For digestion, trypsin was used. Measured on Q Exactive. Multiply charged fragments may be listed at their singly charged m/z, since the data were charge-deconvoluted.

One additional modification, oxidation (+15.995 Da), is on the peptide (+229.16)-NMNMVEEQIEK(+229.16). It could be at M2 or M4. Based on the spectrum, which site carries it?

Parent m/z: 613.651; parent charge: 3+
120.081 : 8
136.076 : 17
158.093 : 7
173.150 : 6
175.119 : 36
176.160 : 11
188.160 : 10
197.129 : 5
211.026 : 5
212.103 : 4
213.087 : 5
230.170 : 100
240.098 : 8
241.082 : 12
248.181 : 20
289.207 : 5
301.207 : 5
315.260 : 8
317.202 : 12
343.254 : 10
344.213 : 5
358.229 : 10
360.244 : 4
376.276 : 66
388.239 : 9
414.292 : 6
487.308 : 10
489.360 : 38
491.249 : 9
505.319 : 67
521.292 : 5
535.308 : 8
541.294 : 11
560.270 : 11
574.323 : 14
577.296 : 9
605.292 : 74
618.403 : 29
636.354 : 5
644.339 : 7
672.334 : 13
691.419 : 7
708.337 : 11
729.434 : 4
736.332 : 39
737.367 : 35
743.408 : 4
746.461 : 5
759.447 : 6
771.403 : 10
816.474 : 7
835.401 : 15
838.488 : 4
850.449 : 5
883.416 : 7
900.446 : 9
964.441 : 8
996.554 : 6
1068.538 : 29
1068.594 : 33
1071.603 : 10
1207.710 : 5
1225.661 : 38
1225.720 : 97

Checked against b2 at 491.249 and b3 at 605.292: M2 fits, no fit for M4. The modification is located at M2, i.e. (+229.16)-NM(+15.99)NMVEEQIEK(+229.16).

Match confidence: very high, 99%
Marked peaks: intact tag at 230.170, b3 at 605.292, y2 at 505.319, y1 at 376.276, b4 at 736.332, y3 at 618.403, b5 at 835.401, b4-64 at 672.334, a4 at 708.337, b3-64 at 541.294, y2-18 at 487.308, b5-64 at 771.403, b2 at 491.249, b6-64 at 900.446, a3 at 577.296, b6 at 964.441, b1 at 344.213, y4 at 746.461, y4-17 at 729.434